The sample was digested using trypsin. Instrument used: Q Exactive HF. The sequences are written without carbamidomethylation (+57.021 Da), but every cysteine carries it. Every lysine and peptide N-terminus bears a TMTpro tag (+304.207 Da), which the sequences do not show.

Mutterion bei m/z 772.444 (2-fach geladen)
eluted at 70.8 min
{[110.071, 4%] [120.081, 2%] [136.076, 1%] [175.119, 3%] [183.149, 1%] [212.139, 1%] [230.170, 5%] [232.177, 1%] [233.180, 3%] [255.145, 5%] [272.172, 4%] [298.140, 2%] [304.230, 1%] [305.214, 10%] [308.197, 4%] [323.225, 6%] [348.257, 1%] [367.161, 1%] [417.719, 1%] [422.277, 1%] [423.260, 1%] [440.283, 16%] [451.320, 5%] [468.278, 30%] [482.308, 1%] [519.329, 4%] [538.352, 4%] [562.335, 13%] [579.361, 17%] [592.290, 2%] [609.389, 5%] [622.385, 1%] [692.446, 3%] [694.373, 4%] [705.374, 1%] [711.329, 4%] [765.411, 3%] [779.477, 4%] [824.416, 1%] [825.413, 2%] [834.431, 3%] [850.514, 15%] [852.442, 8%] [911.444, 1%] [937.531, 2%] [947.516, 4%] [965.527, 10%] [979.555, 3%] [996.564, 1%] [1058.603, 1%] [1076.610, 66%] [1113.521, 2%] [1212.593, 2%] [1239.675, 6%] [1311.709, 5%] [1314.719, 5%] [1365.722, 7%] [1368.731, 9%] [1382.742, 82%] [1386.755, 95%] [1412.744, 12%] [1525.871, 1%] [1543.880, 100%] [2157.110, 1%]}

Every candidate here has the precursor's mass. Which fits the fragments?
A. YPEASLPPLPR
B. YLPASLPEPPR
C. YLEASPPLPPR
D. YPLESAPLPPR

A, sequence YPEASLPPLPR. How many b and y ions does each candidate match? 14 for A, 4 for B, 7 for C and 8 for D.

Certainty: confident
Fragment ions: immonium Y = 136.076, y1 = 175.119, y2-17 = 255.145, y2 = 272.172, internal PEA = 298.140, intact tag = 305.214, internal LPP = 308.197, a1 = 440.283, b1 = 468.278, y4 = 482.308, y5-17 = 562.335, y5 = 579.361, y6 = 692.446, b3 = 694.373, b4 = 765.411, y7 = 779.477, b5-18 = 834.431, y8 = 850.514, b5 = 852.442, a6 = 937.531, b6-18 = 947.516, b6 = 965.527, y9 = 979.555, y10-18 = 1058.603, y10 = 1076.610, parent = 1543.880